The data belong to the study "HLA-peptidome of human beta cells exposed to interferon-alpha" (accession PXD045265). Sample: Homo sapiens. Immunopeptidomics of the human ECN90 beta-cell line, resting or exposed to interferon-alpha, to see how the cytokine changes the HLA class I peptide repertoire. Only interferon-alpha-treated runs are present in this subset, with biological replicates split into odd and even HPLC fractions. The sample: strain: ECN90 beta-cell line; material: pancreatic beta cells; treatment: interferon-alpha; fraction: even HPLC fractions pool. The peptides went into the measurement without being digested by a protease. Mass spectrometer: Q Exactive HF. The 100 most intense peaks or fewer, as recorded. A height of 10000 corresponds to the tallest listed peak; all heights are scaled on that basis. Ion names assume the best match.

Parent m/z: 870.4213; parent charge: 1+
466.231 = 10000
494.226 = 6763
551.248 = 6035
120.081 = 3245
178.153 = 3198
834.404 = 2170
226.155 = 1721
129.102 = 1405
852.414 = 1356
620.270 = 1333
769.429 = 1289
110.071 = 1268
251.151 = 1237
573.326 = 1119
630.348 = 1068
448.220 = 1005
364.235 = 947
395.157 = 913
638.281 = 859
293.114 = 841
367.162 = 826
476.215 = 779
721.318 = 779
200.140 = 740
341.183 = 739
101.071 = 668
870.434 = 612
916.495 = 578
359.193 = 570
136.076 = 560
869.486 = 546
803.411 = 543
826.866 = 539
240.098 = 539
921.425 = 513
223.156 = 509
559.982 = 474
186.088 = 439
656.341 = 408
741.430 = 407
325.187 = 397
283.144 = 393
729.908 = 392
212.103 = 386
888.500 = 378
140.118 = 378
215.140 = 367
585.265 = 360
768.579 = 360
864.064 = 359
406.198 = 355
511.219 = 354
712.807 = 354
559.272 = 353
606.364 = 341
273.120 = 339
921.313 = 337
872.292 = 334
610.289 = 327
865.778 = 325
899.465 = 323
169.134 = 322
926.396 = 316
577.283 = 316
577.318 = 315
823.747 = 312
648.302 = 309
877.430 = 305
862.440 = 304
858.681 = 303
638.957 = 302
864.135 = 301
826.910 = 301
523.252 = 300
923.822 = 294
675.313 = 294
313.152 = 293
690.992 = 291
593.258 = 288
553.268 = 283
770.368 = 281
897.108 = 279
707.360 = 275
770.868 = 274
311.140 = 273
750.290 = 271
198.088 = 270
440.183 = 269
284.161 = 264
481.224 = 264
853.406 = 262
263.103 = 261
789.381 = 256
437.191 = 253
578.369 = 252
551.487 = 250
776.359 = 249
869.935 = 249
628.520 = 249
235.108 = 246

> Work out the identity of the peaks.
466.231	a5
494.226	b5
551.248	b6
852.414	p-18
620.270	b7-18
573.326	y6
630.348	y7
395.157	b4
638.281	b7
367.162	a4
476.215	b5-18
721.318	b8-18
341.183	PVGS internal
101.071	imm(Q)
359.193	y4-18
215.140	y2-18
610.289	a7
523.252	a6

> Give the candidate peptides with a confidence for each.
[Gln->pyro-Glu]-QEGPVGSTL (0.99)